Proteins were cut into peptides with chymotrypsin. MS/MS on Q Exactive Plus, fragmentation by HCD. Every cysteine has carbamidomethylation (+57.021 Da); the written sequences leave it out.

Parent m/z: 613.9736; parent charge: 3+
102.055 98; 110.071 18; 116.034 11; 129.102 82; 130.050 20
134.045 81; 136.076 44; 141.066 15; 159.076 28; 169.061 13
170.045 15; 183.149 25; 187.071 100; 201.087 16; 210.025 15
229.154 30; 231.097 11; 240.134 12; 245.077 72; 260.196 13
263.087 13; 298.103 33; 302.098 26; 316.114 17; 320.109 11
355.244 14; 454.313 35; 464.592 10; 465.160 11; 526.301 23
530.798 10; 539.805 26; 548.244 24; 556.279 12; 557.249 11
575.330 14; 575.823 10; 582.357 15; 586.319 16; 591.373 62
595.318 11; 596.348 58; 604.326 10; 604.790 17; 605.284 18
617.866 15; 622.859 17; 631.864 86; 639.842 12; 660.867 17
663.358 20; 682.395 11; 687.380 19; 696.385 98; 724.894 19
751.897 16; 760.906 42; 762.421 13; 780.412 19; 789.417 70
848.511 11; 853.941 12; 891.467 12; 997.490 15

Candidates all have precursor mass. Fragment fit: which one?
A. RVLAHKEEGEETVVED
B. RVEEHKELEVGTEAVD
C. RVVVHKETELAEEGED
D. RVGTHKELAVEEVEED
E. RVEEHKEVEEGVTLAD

C, which is RVVVHKETELAEEGED. b and y ion matches: 4 for A, 2 for B, 14 for C, 5 for D and 2 for E.

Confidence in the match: very strong, 99%
Annotation:
int(EG)	187.07
b12++	696.39
imm E	102.06
b11++	631.86
y1	134.05
y2-H2O	245.08
b14++	789.42
b5	591.37
b10++	596.35
b13++	760.91
b4	454.31
int(EEG-H2O)	298.10
int(EG-CO)	159.08
b9++	539.81
y3-H2O	302.10
b14-H2O++	780.41
b12-H2O++	687.38
imm H	110.07
int(EEG)	316.11
b11-H2O++	622.86
b13-H2O++	751.90
int(AE)	201.09
b3	355.24
int(EG-H2O)	169.06
y2	263.09
b15++	853.94
y3	320.11
y1-H2O	116.03
int(ET)	231.10
b7	848.51
b9-H2O++	530.80